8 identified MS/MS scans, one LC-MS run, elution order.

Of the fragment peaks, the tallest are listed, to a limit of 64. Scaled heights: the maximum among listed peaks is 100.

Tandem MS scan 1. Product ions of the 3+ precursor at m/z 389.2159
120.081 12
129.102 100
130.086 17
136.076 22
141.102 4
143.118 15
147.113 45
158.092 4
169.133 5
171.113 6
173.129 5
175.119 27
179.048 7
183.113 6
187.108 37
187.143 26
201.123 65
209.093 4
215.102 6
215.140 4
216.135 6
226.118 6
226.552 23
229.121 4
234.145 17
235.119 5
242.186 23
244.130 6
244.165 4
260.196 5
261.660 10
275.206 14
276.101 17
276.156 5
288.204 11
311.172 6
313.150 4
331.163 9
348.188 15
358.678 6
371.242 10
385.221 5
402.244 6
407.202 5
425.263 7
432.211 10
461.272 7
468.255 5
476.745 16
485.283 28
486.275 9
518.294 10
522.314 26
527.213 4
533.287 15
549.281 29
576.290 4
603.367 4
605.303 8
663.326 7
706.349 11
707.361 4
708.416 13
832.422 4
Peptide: DVDKSVPHLR [99%]
Backbone bonds with an ion: 6 of 9; Protein's organism: Fervidobacterium changbaicum; Neutral mass: 1164.626 Da
Fragment assignments: 158.09 (y1-NH3+), 175.12 (y1+), 187.11 (a2+), 215.10 (b2+), 261.66 (y4++), 288.20 (y2+), 425.26 (y3+), 522.31 (y4+), 708.42 (y6+)
Probably co-isolated: TIRDYGLNSK (3+, m/z 389.54): 147.11 (y1+), 215.14 (b2+), 234.15 (y2+), 348.19 (y3+), 371.24 (b3+), 461.27 (y4+), 518.29 (y5+), 706.35 (b6+)

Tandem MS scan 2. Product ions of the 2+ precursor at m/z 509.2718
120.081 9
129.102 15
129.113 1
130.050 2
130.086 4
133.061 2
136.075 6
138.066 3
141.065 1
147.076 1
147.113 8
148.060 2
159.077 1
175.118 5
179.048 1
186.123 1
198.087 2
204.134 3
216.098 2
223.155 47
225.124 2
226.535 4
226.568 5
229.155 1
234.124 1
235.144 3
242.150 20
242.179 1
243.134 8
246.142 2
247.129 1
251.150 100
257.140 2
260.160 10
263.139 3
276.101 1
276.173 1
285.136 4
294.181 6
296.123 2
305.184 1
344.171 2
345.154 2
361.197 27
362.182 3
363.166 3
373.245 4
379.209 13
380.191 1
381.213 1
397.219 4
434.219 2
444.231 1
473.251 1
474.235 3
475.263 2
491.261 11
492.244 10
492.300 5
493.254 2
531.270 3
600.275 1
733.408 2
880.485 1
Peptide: HFVSELTGK [90%]
Backbone bonds with an ion: 6 of 8; Protein's organism: Fervidobacterium changbaicum; Neutral mass: 1016.529 Da
Fragment assignments: 120.08 (immonium F), 129.10 (y1-H2O+), 130.09 (y1-NH3+), 147.11 (y1+), 186.12 (y2-H2O+), 204.13 (y2+), 257.14 (a2+), 285.14 (b2+), 305.18 (y3+), 600.28 (b5+), 733.41 (y7+), 880.49 (y8+)

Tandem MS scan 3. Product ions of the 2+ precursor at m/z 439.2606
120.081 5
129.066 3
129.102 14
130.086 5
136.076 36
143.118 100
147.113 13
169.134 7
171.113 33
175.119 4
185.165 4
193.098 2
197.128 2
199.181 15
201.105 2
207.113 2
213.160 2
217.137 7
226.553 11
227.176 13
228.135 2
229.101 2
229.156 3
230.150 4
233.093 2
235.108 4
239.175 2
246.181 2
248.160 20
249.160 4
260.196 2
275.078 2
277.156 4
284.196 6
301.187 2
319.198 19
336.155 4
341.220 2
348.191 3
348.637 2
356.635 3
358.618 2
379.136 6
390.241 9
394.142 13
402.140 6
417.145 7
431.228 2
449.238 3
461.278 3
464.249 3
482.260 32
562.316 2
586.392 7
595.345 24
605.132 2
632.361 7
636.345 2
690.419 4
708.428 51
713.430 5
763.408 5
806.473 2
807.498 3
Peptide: AGYGVALVK [90%]
Backbone bonds with an ion: 5 of 8; Protein's organism: Fervidobacterium changbaicum; Neutral mass: 876.507 Da
Fragment assignments: 129.07 (b2+), 129.10 (y1-H2O+), 130.09 (y1-NH3+), 136.08 (immonium Y), 147.11 (y1+), 229.16 (y2-NH3+), 246.18 (y2+), 586.39 (y6+), 806.47 (y8+)
Probably co-isolated: AVLLYATK (2+, m/z 439.77): 171.11 (b2+), 248.16 (y2+), 284.20 (b3+), 319.20 (y3+), 482.26 (y4+), 595.35 (y5+), 708.43 (y6+), 807.50 (y7+)

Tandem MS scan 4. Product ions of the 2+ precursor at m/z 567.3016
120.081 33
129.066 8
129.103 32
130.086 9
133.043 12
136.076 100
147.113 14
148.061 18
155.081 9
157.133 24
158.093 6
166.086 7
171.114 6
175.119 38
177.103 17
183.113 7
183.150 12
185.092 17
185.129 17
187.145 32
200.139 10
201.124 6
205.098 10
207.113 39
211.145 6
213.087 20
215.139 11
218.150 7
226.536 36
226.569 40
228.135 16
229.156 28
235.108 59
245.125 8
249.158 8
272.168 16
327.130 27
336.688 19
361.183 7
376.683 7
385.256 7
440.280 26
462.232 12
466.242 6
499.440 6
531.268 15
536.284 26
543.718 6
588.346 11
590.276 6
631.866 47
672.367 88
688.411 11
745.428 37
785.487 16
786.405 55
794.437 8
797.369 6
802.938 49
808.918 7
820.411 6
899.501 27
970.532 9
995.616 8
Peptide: YAINPLTGER [99%]
Backbone bonds with an ion: 7 of 9; Protein's organism: Fervidobacterium changbaicum; Neutral mass: 1132.589 Da
Fragment assignments: 136.08 (immonium Y), 158.09 (y1-NH3+), 175.12 (y1+), 207.11 (a2+), 235.11 (b2+), 336.69 (y6++), 361.18 (y3+), 462.23 (b4+), 672.37 (b6+), 786.41 (y7+), 899.50 (y8+), 970.53 (y9+)

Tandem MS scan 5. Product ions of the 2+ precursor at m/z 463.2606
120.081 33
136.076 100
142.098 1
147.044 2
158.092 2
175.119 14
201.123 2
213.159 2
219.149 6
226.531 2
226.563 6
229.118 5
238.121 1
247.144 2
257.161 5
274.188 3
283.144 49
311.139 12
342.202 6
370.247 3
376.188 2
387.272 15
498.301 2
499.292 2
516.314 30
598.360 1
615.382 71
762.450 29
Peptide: YFVELVR [99%]
Backbone bonds with an ion: 6 of 6; Protein's organism: Fervidobacterium changbaicum; Neutral mass: 924.507 Da
Fragment assignments: 120.08 (immonium F), 136.08 (immonium Y), 158.09 (y1-NH3+), 175.12 (y1+), 201.12 (internal VE-CO), 213.16 (internal LV), 219.15 (internal FV-CO), 229.12 (internal VE), 247.14 (internal FV), 257.16 (y2-NH3+), 274.19 (y2+), 283.14 (a2+), 311.14 (b2+), 342.20 (internal VEL), 370.25 (y3-NH3+), 376.19 (internal FVE), 387.27 (y3+), 498.30 (y4-H2O+), 499.29 (y4-NH3+), 516.31 (y4+), 598.36 (y5-NH3+), 615.38 (y5+), 762.45 (y6+)

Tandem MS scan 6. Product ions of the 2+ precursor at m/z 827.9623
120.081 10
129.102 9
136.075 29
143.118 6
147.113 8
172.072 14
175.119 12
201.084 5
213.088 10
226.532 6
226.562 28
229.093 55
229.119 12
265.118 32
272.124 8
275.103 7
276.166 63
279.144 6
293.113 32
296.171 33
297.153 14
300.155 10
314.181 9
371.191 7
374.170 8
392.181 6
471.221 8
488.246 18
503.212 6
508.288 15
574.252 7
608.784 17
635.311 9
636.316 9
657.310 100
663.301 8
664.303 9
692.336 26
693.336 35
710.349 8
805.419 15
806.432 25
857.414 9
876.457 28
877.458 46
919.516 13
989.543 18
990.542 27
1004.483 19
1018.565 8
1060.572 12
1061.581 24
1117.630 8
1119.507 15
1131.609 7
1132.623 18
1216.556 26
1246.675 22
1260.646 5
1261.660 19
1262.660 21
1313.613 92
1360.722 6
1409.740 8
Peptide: (pyro)-QGIRPIVGDVVEYVK [90%]
Backbone bonds with an ion: 5 of 14; Protein's organism: Fervidobacterium changbaicum; Neutral mass: 1653.910 Da
Fragment assignments: 129.10 (y1-H2O+), 136.08 (immonium Y), 147.11 (y1+), 265.12 (b3-NH3+), 1018.57 (b10+), 1117.63 (b11+), 1246.68 (b12+), 1409.74 (b13+)
Probably co-isolated: EYVEAAIALGFPDTR (2+, m/z 826.42): 175.12 (y1+), 276.17 (y2+), 293.11 (b2+), 392.18 (b3+), 488.25 (y4+), 635.31 (y5+), 663.30 (b6+), 692.34 (y6+), 805.42 (y7+), 876.46 (y8+), 989.54 (y9+), 1060.57 (y10+), 1131.61 (y11+)

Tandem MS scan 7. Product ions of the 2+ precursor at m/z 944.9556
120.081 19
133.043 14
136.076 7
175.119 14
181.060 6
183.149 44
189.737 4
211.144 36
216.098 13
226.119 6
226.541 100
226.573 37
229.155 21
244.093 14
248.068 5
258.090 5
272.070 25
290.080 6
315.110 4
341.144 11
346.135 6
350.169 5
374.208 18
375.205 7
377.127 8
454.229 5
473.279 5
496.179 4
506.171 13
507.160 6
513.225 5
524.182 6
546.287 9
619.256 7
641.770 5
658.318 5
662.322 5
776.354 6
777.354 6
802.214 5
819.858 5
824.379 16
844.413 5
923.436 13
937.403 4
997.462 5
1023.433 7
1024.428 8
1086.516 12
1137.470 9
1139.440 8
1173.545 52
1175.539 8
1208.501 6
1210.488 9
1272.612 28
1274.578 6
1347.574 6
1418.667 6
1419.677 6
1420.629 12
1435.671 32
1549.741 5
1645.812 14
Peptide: NEPIYVSYVYDELER [99%]
Backbone bonds with an ion: 9 of 14; Protein's organism: Fervidobacterium changbaicum; Neutral mass: 1887.897 Da
Fragment assignments: 136.08 (immonium Y), 175.12 (y1+), 216.10 (a2+), 244.09 (b2+), 341.14 (b3+), 350.17 (internal YVS), 374.21 (internal PIY), 454.23 (b4+), 473.28 (internal PIYV), 546.29 (y4+), 824.38 (y6+), 1086.52 (y8+), 1173.55 (y9+), 1272.61 (y10+), 1435.67 (y11+), 1645.81 (y13+)

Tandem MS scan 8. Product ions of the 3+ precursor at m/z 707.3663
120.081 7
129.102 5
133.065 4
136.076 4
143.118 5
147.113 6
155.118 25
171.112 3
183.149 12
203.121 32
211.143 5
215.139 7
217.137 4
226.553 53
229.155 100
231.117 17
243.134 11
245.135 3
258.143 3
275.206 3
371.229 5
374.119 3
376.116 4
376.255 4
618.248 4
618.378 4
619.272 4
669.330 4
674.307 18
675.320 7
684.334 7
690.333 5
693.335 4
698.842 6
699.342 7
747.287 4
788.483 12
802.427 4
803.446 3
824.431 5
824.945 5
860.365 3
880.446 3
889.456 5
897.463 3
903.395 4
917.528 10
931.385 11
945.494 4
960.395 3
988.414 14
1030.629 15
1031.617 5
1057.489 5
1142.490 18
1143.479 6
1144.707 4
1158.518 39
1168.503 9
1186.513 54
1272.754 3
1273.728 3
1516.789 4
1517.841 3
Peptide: VMLEMDEELLEGIEITKK [99%]
Backbone bonds with an ion: 11 of 17; Protein's organism: Fervidobacterium changbaicum; Neutral mass: 2119.077 Da
Fragment assignments: 129.10 (y1-H2O+), 147.11 (y1+), 203.12 (a2+), 231.12 (b2+), 275.21 (y2+), 376.26 (y3+), 618.38 (y5+), 788.48 (y7+), 824.43 (y14++), 880.45 (y15-NH3++), 917.53 (y8+), 945.49 (y16++), 1030.63 (y9+), 1272.75 (y11+), 1516.79 (y13+)

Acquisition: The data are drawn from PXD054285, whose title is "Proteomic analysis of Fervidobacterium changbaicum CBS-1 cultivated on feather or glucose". Organism: Fervidobacterium changbaicum. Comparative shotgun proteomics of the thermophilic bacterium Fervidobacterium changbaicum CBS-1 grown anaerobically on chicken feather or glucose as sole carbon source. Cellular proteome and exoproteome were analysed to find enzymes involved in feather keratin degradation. Bead-beating protein extraction, short SDS-PAGE migration, single band excision, cysteine alkylation, trypsin digestion; Exploris 480 data-dependent acquisition, label-free spectral counting. Experimental condition: strain: CBS-1; genome: CP026721. Proteins were cut into peptides with trypsin. The data come from Orbitrap Exploris 480.